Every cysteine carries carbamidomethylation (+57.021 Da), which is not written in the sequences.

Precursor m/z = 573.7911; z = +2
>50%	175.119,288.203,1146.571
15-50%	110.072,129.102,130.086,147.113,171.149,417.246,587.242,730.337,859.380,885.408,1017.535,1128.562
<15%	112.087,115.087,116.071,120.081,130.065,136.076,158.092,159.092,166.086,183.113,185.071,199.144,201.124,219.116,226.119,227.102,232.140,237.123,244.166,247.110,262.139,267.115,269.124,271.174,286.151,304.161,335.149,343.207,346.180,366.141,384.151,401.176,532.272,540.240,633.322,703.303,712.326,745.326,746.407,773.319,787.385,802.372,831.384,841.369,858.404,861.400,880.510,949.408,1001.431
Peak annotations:
| m/z | ion |
|---|---|
| 175.119 | y1 +R |
| 288.203 | y2 +I |
| 417.246 | y3 +E |
| 532.272 | y4 +D |
| 633.322 | y5 +T |
| 746.407 | y6 +L |
| 1017.535 | y8 +RD |
| 286.151 | b2 +ER |
| 401.176 | b3 +D |
| 730.337 | b6 +LTD |
| 859.380 | b7 +E |
| 158.092 | y1-NH3 |
| 271.174 | y2-NH3 |
| 269.124 | b2-NH3 |
| 384.151 | b3-NH3 |
| 712.326 | b6-H2O |
| 841.369 | b7-H2O |
| 831.384 | a7 |
| 1146.571 | precursor |
| 112.087 | imm. R-NH3 |
Suggested sequence: ERDLTDEIR (99%)
Modified residues: none; Elemental formula: C46H79N15O19; Calculated mass: 1145.5677 Da; Precursor mass error: -0.0 ppm; Matched intensity: 47%; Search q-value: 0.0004; Measured neutral mass: 1145.568 Da; Residues the ladder does not order: none

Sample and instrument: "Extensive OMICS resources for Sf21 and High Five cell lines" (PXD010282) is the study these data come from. Organisms in this study: Spodoptera frugiperda and Trichoplusia ni. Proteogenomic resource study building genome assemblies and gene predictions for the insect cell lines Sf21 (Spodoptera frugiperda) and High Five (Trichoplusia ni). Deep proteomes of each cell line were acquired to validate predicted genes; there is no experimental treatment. Sample details: strain: Sf21; material: cells; extract: tryptic peptides, high pH reversed-phase prefractionated; method: MaxQuant Andromeda peak list, HCD FTMS. Protein digestion was performed with trypsin. Fragment m/z values are singly charged equivalents where a charge could be assigned, and as recorded otherwise.